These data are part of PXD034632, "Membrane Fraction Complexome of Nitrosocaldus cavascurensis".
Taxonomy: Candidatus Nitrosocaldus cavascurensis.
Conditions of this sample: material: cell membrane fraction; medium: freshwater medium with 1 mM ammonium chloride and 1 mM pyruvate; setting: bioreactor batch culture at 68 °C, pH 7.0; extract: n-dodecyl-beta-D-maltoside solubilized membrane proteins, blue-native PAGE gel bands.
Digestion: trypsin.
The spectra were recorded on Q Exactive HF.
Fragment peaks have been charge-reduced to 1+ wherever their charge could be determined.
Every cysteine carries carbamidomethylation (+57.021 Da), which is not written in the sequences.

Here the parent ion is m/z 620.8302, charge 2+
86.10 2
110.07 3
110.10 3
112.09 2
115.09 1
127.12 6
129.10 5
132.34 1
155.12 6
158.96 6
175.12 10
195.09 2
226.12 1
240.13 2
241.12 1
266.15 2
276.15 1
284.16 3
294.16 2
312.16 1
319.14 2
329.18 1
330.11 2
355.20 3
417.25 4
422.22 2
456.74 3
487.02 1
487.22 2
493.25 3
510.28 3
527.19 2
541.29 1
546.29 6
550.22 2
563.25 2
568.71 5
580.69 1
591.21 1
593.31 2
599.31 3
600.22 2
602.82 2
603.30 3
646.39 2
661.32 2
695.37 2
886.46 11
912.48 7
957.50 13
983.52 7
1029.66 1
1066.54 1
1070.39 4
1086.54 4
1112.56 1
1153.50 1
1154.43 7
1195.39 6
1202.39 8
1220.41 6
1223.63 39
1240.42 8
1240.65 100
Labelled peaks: y(1) = 175.12, y(3) = 417.25, y(4) = 546.29, y(5) = 661.32, y(7) = 886.46, y(8) = 957.50, y(9) = 1086.54, b(1) = 155.12, b(2) = 284.16, b(3) = 355.20, b(6) = 695.37, b(9) = 1066.54, b(2)-H2O = 266.15, a(1) = 127.12, precursor = 1240.65, imm(L/I) = 86.10, imm(R-NH3) = 112.09
Best candidate: [+26.0157]-KEAPKDEIER
How sure: 40%
Competing matches: n/a
Measured neutral mass: 1239.646 Da